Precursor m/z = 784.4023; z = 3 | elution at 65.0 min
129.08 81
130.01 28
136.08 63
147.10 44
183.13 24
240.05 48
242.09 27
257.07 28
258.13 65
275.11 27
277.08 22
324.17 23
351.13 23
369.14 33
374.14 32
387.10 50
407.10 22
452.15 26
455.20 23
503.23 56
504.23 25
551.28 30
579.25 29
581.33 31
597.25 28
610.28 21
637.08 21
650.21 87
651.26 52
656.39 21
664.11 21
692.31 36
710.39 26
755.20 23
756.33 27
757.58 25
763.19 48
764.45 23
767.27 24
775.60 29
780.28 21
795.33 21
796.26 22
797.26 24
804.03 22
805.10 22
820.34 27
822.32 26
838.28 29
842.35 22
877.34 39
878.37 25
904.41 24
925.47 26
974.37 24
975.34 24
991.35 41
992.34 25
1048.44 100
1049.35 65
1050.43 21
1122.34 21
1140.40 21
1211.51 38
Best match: EKEPLLQSTNYGNNLFEVQK
Posterior probability: 0.99
Modified residues: none | Formula: C104H163N27O35 | Monoisotopic mass: 2350.1805 Da | Error: +1.9 ppm | Neutral mass: 2350.185 Da | Order not fixed by the main ion series: E1-K2, P4-L5, S8-N10
Assignments: {"y1-H2O": 129.08, "imm Y": 136.08, "y1": 147.10, "b2-H2O": 240.05, "y2-H2O": 257.07, "b2": 258.13, "y2": 275.11, "y3": 374.14, "b3": 387.10, "y4": 503.23, "y4 M+1": 504.23, "b5-H2O": 579.25, "b5": 597.25, "y5": 650.21, "b6-H2O": 692.31, "b6": 710.39, "y13(2+)": 757.58, "y6": 763.19, "b14(2+)": 795.33, "b7-H2O": 820.34, "b7": 838.28, "b15-H2O(2+)": 842.35, "y7": 877.34, "y7 M+1": 878.37, "b8 or y16-H2O(2+)": 925.47, "y8": 991.35, "y8 M+1": 992.34, "y9": 1048.44, "y9 M+1": 1049.35, "b10": 1140.40, "y10": 1211.51}

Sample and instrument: The sample analysed here came from Exaiptasia diaphana. Peptides were produced with trypsin as the protease. Acquired on Orbitrap Fusion Lumos with HCD. Fragment m/z values are accurate only to about 0.5.